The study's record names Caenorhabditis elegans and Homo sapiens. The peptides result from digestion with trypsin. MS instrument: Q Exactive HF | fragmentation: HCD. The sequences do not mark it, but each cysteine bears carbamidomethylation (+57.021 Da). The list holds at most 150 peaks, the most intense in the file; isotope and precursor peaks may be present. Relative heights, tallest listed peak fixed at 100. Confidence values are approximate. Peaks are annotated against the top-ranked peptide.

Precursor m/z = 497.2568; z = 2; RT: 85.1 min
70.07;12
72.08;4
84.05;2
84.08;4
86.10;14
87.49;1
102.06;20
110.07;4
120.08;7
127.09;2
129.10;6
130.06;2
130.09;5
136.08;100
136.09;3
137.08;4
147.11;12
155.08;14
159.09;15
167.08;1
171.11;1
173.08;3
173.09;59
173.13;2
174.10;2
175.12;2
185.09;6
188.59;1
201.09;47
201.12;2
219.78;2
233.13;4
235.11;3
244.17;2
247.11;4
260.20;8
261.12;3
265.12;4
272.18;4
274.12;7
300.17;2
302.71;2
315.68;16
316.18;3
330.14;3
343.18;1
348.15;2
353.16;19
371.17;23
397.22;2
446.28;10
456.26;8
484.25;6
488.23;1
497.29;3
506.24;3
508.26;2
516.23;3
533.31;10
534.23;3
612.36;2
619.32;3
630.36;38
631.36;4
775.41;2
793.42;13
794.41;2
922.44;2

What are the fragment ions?
y(1) +K 147.11, y(2) +I 260.20, y(3) +W 446.28, y(4) +S 533.31, y(5) +P 630.36, y(5) 2+ 315.68, y(6) +Y 793.42, y(6) 2+ 397.22, b(2) +AE 201.09, y(1)-H2O 129.10, y(1)-NH3 130.09, y(6)-H2O 775.41, a(2) 173.09, internal-PS-H2O 167.08, internal-PS 185.09, internal-YP-CO 233.13, internal-YP 261.12, internal-WI-CO 272.18, internal-SW 274.12, internal-WI 300.17, internal-YPS-H2O 330.14, internal-YPS 348.15, internal-PSW-H2O 353.16, internal-PSW 371.17, internal-PSWI 484.25, Imm-P 70.07, Imm-E-H2O 84.05, Imm-K-NH3 84.08, Imm-L/I 86.10, Imm-E 102.06, Imm-Y 136.08, Imm-W 159.09, Imm-Y isotope 137.08, a(2) isotope 174.10, y(5) 2+ isotope 316.18, y(5) isotope 631.36

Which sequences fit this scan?
1. AEYPSWIK, 99%